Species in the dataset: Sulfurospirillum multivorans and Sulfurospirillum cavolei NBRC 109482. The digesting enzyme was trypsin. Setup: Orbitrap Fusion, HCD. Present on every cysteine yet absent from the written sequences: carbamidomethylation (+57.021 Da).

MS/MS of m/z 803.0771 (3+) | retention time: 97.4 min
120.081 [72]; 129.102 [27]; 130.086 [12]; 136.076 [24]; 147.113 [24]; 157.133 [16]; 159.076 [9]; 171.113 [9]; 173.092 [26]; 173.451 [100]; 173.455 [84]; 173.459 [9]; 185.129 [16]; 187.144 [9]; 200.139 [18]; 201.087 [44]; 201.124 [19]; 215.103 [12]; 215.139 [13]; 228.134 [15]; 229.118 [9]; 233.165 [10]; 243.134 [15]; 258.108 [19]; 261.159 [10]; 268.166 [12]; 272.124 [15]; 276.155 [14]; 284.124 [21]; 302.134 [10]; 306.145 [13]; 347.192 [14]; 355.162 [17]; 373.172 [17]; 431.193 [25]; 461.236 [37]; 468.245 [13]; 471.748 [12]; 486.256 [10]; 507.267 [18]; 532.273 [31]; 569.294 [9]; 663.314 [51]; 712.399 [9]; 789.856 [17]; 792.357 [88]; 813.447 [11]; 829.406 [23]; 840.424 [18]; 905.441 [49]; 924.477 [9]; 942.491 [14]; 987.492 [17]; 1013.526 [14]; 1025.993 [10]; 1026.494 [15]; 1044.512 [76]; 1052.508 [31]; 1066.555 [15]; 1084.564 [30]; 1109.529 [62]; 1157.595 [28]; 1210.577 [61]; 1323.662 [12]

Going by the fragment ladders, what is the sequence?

Precursor (3+) at m/z 803.0771: neutral mass 2406.209 Da.

y ions read from the C-terminal end; the starting point is water plus a proton (19.018):
y1 147.113: +128.095 = K
y2 276.155: +129.042 = E
y3 347.192: +71.037 = A
y4 461.236: +114.044 = N
y5 532.273: +71.037 = A
y6 663.314: +131.041 = M
y7 792.357: +129.043 = E
y8 905.441: +113.084 = L/I
y9 1052.508: +147.067 = F
y10 1109.529: +57.021 = G
y11 1210.577: +101.048 = T
y12 1323.662: +113.085 = L/I
Last y -> MH+ (whole peptide): 1083.55 = residues not identified by this step

b series | from N-terminus | start H+ (1.007):
b2 201.087: +200.080 = a gap consistent with A + E
b3 272.124: +71.037 = A
b4 373.172: +101.048 = T
b5 486.256: +113.084 = L/I
b(n) 829.406: +343.150 = residues not identified by this step
b(n) 942.491: +113.085 = L/I
b(n) 1013.526: +71.035 = A
b(n) 1084.564: +71.038 = A

Together the steps give (200.080 Da)ATL(343.150 Da)LAALTGFLEMANAEK, with each open stretch written as its mass. Each L may be isoleucine.

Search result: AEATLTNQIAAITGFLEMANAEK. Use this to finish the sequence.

Gap 200.080 -> AE (200.080)
Gap 343.150 -> TNQ (343.149)
The peptide's calculated mass is 2406.210 Da.

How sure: 0.99
Interpreted peaks:
147.113,y1 +K
276.155,y2 +E
347.192,y3 +A
461.236,y4 +N
532.273,y5 +A
663.314,y6 +M
792.357,y7 +E
905.441,y8 +L
1052.508,y9 +F
1109.529,y10 +G
1210.577,y11 +T
1323.662,y12 +I
201.087,b2 +AE
272.124,b3 +A
373.172,b4 +T
486.256,b5 +L
829.406,b8 +TNQ
942.491,b9 +I
1013.526,b10 +A
1084.564,b11 +A
129.102,y1-H2O
130.086,y1-NH3
355.162,b4-H2O
468.245,b5-H2O
569.294,b6-H2O
924.477,b9-H2O
1066.555,b11-H2O
173.092,a2
157.133,int(IA-CO)
159.076,int(TG)
185.129,int(IA)
187.144,int(TL-CO)
215.139,int(TL)
233.165,int(FL-CO)
243.134,int(LE)
261.159,int(FL)
284.124,int(EAT-H2O)
302.134,int(EAT)
306.145,int(TGF)
120.081,F immonium